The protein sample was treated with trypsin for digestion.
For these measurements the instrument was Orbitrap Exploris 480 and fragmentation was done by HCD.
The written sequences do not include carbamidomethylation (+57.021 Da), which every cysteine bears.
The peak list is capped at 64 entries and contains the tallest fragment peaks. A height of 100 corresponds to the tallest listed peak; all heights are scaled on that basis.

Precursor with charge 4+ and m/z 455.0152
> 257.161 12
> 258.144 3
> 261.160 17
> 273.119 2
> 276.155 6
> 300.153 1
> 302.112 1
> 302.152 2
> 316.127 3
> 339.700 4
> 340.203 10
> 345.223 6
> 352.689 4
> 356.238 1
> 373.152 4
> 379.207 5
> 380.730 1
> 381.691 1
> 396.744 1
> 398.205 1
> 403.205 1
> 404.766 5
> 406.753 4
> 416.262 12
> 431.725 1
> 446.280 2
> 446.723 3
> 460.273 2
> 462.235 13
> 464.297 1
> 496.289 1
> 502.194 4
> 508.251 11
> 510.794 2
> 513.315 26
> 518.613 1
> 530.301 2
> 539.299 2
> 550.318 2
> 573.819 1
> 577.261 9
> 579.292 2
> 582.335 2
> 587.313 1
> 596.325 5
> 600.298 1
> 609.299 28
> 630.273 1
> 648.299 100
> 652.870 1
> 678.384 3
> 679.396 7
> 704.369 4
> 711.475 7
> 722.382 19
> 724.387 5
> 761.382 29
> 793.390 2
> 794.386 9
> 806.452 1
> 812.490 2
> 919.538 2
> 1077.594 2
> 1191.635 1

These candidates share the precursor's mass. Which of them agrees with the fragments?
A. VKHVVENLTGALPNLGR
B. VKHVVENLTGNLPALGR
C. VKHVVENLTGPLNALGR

Option: B; peptide: VKHVVENLTGNLPALGR.

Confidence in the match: almost certain
Annotation: 257.16 y5++; 345.22 y3+; 416.26 y4+; 446.28 b4-H2O+; 460.27 b8++; 464.30 b4+; 496.29 y5-NH3+; 510.79 b9++; 513.32 y5+; 530.30 b10-H2O++; 539.30 b10++; 587.31 b11-H2O++; 596.33 b11++; 652.87 b12++; 806.45 b7+; 919.54 b8+; 1077.59 b10+; 1191.64 b11+
Likely interfering peptide: FLADWEK/2 at m/z 454.73, with 261.16 b2+; 276.16 y2+; 462.24 y3+; 577.26 y4+; 648.30 y5+; 761.38 y6+